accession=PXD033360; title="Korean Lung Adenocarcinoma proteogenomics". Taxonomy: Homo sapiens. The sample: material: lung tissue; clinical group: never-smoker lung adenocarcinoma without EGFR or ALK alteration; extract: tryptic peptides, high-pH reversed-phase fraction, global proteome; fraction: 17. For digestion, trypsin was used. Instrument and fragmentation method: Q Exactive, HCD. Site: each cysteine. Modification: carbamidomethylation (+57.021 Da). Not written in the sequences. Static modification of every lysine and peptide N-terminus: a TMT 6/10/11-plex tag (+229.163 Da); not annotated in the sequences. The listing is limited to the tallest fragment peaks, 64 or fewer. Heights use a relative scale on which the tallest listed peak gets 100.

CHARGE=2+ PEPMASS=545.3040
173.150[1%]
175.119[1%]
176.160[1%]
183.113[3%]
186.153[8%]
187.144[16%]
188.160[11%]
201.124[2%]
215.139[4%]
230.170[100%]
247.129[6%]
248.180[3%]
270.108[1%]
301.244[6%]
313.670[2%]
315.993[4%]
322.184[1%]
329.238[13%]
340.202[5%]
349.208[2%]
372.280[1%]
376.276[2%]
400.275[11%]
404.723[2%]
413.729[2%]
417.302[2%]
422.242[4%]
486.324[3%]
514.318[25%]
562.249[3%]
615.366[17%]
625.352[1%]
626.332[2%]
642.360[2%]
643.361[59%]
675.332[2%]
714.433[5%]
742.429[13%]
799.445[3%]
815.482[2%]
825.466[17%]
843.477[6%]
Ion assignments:
247.129,y2 +LN(+0.98)
329.238,b1 +V
400.275,b2 +A
514.318,b3 +N
643.361,b4 +E
742.429,b5 +V
843.477,b6 +T
625.352,b4-H2O
626.332,b4-NH3
825.466,b6-H2O
301.244,a1
372.280,a2
486.324,a3
615.366,a4
714.433,a5
815.482,a6
183.113,internal VT-H2O
187.144,internal TL-CO
201.124,internal VT
215.139,internal TL
230.170,tag ion
Rank 1: VANEVTLN(+0.98)
Chance of being right: 0.99
Mass error: +1.7 ppm
Share of listed intensity explained: 84%
Cleavages seen: 6 of 7
Organism: Homo sapiens
Observed mass: 1088.593 Da
Residues whose order the peaks leave open: L7-N8